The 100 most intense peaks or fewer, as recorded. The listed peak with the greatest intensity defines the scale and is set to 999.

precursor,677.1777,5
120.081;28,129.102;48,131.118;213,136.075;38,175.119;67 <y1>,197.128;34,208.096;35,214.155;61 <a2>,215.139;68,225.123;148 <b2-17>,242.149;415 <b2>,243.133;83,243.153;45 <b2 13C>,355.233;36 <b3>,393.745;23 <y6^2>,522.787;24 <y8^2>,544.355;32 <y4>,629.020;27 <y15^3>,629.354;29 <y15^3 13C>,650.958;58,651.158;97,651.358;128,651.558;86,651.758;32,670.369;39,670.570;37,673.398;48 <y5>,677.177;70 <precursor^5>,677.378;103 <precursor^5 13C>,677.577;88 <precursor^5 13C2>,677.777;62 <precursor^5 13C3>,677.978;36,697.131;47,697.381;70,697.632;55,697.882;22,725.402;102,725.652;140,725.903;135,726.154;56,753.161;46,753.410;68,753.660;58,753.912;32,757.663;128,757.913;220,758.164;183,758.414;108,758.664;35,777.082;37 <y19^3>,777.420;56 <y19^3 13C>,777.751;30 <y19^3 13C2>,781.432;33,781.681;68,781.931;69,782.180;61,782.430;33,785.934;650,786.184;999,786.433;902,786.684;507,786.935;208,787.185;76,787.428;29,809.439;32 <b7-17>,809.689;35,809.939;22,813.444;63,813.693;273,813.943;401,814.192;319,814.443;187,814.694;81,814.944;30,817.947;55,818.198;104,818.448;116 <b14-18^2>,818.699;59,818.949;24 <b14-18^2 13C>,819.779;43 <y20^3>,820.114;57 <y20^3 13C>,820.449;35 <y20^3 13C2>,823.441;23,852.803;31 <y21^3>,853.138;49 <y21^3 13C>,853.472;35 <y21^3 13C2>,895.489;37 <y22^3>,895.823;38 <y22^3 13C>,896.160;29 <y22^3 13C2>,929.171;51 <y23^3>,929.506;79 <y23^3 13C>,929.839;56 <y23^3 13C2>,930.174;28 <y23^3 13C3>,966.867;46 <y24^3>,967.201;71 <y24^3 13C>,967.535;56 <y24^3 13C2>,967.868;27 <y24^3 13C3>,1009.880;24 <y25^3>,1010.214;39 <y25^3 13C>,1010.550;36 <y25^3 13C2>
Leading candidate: IQLELTQVKSEIDRKIAEKDEEIEQLKR
Probability correct: 99%
PTMs: none
Monoisotopic mass: 3380.8515 Da
Share of listed intensity explained: 24%
Backbone bonds with an ion: 14 of 27
Protein match: Myosin-3 (MYH3, P11055)
Position in protein: 1562-1589
Observed mass: 3380.852 Da
Residues the ladder does not order: I1-Q2, S10-D13, R14-D20, Q25-K27

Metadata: The analysed material came from Homo sapiens. Enzymatic digestion was performed using trypsin. Fragmentation | HCD.